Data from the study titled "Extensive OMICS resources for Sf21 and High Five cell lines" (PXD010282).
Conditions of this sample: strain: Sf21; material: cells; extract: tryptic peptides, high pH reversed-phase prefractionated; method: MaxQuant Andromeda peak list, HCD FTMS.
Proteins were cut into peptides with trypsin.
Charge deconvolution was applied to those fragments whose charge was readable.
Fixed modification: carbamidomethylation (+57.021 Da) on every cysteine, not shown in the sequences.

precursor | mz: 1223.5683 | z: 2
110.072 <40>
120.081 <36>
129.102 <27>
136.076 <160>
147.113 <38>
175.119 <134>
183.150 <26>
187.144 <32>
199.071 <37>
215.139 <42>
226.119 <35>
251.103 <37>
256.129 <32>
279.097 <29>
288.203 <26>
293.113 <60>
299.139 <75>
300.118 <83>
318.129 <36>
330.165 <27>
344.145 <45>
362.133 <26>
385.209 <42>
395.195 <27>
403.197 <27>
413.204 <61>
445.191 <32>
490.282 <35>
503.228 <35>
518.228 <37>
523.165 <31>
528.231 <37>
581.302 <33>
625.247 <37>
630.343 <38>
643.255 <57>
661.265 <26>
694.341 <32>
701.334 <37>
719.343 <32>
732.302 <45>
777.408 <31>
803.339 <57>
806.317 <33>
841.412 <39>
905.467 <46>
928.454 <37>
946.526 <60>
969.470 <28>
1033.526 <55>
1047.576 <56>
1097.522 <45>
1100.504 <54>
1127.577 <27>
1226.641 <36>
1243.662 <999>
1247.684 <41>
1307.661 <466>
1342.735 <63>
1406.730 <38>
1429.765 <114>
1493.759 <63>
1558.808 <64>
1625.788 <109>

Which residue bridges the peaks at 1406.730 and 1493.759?
Gap: 87.029 | Match: serine (S) | Residue mass: 87.032

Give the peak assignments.
y(11)-64	1243.662
y(11)	1307.661
immonium Y	136.076
y(1)	175.119
y(13)-64	1429.765
b(3)-18	300.118
y(14)-64	1558.808
y(12)-64	1342.735
y(13)	1493.759
b(4)-18	413.204
b(6)-18	643.255
y(9)-64	1033.526
y(8)-64	905.467
y(9)	1097.522
internal LDD	344.145
y(7)	841.412
y(12)	1406.730
y(6)-64	630.343
b(2)-18	199.071
b(5)-18	528.231
b(3)	318.129
immonium F	120.081
y(4)	490.282
b(7)-18	806.317
internal TLDD	445.191
y(6)	694.341
y(7)-64	777.408
internal DDYE	523.165
y(8)	969.470
internal TLD	330.165
b(6)	661.265
y(2)	288.203

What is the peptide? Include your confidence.
ESTLDDYESVPIQQFGM(+15.99)AMLR (probable)

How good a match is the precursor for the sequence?
The m/z calculates to 1223.5669, so the error is +1.2 ppm.

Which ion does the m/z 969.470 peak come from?
The identity of the m/z 969.470 peak is y(8): the last 8 residues (QFGMAMLR), charge 1+.

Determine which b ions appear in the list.
b3 and b6.